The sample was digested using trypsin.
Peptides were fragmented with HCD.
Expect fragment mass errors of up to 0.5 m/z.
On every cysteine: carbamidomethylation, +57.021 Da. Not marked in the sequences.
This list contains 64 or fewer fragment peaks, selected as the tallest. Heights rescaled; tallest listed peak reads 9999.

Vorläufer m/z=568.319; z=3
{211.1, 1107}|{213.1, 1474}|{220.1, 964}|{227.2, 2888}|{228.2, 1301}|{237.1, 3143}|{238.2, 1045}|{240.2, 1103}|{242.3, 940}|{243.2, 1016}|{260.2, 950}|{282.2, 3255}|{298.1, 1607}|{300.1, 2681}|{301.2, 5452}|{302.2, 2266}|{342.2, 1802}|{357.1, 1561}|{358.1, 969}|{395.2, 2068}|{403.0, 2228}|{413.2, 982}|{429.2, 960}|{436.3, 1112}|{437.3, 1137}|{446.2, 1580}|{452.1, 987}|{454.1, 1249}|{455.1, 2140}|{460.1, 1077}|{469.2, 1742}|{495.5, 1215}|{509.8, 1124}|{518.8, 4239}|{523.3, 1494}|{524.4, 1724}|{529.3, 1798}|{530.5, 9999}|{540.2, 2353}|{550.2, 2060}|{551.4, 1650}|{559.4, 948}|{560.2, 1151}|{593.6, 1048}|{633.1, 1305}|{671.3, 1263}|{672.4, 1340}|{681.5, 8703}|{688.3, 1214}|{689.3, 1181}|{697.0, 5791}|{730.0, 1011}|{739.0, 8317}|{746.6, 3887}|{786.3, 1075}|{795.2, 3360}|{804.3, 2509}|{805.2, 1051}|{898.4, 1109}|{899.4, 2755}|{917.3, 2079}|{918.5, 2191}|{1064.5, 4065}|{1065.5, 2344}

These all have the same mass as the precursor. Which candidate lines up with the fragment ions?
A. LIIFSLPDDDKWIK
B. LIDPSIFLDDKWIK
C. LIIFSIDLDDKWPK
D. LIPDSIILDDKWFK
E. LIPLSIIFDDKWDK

Answer: B, LIDPSIFLDDKWIK.

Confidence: 99%
Fragment ions: 260.2 (y2 +IK) | 446.2 (y3 +W) | 689.3 (y5 +DK) | 804.3 (y6 +D) | 1064.5 (y8 +FL) | 633.1 (y10^2+ +SI) | 681.5 (y11^2+ +P) | 739.0 (y12^2+ +D) | 795.2 (y13^2+ +I) | 530.5 (y13^3+) | 227.2 (b2 +LI) | 342.2 (b3 +D) | 899.4 (b8) | 429.2 (y3-NH3) | 671.3 (y5-H2O) | 786.3 (b7 or y6-H2O) | 805.2 (y6 isotope) | 1065.5 (y8 isotope)